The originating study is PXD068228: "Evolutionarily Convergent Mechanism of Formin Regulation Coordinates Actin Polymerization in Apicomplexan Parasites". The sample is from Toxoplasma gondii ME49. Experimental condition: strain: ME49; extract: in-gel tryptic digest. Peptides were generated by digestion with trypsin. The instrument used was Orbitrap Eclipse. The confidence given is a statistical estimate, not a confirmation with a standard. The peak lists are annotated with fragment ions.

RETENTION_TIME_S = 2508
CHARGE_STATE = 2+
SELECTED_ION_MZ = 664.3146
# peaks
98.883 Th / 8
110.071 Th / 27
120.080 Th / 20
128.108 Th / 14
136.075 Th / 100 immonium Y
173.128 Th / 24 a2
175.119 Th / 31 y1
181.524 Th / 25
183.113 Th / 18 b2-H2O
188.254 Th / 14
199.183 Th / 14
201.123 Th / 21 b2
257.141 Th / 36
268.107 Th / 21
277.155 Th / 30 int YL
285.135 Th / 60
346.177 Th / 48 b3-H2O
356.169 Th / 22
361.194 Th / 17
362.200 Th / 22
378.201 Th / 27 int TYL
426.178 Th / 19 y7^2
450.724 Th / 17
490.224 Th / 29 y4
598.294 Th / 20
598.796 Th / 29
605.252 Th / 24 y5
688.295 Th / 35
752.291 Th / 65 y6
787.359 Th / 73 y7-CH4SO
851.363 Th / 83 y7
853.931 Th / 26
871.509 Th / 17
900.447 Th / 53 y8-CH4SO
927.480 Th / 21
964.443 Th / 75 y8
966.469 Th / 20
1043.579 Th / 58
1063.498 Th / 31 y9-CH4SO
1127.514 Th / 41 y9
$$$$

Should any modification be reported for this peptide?
Yes. Mods: oxidation on M6.

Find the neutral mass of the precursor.
(m/z − 1.00728) × 2 = 1326.615 Da.

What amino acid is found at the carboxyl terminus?
Arginine, written R.

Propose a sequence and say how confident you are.
VTYLVM(+15.99)DEADR
How sure: 0.99
Next best: none